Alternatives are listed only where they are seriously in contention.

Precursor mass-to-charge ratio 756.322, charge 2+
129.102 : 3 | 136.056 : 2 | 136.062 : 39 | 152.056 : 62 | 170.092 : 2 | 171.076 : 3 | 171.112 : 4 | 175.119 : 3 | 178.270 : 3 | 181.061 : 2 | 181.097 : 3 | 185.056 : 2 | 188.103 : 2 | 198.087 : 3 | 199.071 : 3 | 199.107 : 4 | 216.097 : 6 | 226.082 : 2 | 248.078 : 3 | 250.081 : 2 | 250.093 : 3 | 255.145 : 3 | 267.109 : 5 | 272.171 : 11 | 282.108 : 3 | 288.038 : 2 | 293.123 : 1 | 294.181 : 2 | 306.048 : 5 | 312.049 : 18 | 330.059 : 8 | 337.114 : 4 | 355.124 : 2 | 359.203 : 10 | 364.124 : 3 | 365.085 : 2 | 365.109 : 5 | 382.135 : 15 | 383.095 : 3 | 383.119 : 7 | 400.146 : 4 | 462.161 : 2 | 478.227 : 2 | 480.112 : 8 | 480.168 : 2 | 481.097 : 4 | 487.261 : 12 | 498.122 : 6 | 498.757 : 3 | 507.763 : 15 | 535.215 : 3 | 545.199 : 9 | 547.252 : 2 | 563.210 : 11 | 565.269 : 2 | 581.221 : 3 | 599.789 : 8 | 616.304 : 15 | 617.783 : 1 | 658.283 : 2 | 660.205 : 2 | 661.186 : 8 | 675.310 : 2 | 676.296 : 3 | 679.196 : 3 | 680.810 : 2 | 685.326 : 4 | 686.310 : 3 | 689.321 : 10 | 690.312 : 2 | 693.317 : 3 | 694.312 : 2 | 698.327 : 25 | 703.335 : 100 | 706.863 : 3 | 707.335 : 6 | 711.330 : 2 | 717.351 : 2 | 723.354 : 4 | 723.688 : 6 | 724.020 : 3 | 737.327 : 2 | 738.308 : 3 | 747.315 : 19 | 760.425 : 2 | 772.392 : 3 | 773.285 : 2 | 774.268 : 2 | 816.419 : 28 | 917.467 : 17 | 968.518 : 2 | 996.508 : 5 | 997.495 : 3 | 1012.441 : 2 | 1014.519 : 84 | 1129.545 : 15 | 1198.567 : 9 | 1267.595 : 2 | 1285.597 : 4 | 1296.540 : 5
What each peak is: 175.12 is y1 +R; 272.17 is y2 +P; 359.20 is y3 +S; 487.26 is y4 +Q; 616.30 is y5 +E; 703.34 is y6 +S; 816.42 is y7 +I; 917.47 is y8 +T; 1014.52 is y9 +P; 507.76 is y9++; 1129.55 is y10 +D; 1296.54 is y11 +S[+79.9663]; 216.10 is b2 +QS; 383.10 is b3 +S[+79.9663]; 498.12 is b4 +D; 255.15 is y2-NH3; 685.33 is y6-H2O; 686.31 is y6-NH3; 996.51 is y9-H2O; 997.50 is y9-NH3; 498.76 is y9-H2O++; 1198.57 is y11-H3PO4; 599.79 is y11-H3PO4++; 1285.60 is y12-H3PO4; 198.09 is b2-H2O; 199.07 is b2-NH3; 365.09 is b3-H2O; 400.15 is b4-H3PO4; 480.11 is b4-H2O; 481.10 is b4-NH3; 679.20 is b6-NH3; 711.33 is b7-H3PO4; 188.10 is a2; 707.34 is precursor-H3PO4++; 747.32 is precursor-H2O++; 171.11 is int(PT-CO); 181.10 is int(PT-H2O); 199.11 is int(PT)
Plausible peptides:
1. QSS[+79.9663]DPTISEQSPR [99%]
Molecular formula: C57H95N18O28P
Theoretical neutral mass: 1510.6301 Da
Backbone bonds with an ion: 11 of 12
Measured neutral mass: 1510.629 Da
Order taken from the database: Q1-S2

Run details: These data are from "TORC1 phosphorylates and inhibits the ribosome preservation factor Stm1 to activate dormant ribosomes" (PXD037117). Organisms in this study: Saccharomyces cerevisiae and Homo sapiens. The sample: extract: phosphopeptides (Fe(III)-IMAC enrichment). Mass spectrometer: Orbitrap Fusion Lumos.